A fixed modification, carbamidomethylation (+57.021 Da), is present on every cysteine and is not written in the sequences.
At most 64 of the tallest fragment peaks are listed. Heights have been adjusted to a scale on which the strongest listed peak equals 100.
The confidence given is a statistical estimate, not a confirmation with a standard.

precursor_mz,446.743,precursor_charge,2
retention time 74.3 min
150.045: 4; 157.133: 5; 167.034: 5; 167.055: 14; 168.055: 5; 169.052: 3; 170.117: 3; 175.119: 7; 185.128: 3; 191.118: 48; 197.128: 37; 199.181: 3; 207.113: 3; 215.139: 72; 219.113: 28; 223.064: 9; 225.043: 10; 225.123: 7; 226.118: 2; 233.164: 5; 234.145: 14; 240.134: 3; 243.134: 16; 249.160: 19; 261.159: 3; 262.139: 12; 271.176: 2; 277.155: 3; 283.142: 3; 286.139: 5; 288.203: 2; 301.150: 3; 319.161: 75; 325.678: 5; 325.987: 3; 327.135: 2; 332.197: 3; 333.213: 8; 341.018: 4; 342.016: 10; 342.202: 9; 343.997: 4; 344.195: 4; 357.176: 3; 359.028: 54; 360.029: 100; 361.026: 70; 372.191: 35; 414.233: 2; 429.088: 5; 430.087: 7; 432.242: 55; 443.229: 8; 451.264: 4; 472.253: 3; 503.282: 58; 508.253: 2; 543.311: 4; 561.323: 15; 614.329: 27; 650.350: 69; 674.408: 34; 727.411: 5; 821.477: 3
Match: EIFAIGDK (confidence 0.99)
Modifications: none; Chemical formula: C41H65N9O13; Explained intensity: 41%; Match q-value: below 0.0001; Source protein: DNA-directed RNA polymerase subunit beta (rpoB, O67762); Species: Aquifex aeolicus
Labelled peaks:
m/z 262.139: y2
m/z 319.161: y3
m/z 432.242: y4
m/z 503.282: y5
m/z 650.350: y6
m/z 325.678: y6++
m/z 243.134: b2
m/z 301.150: y3-H2O
m/z 414.233: y4-H2O
m/z 225.123: b2-H2O
m/z 372.191: b3-H2O
m/z 443.229: b4-H2O
m/z 215.139: a2
m/z 286.139: int(IGD)
m/z 332.197: int(IFA)
m/z 357.176: int(AIGD)

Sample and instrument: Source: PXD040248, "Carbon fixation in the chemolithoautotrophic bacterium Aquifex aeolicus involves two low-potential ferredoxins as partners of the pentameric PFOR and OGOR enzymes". The sample originates from Aquifex aeolicus. Sample details: strain: VF5; material: cells; medium: SME mineral medium with thiosulfate under H2/CO2; time: late exponential phase; extract: total protein extract (5% SDS), S-Trap digestion. Proteins were subjected to digestion with trypsin. The measurements used Q Exactive as the mass spectrometer and HCD for fragmentation.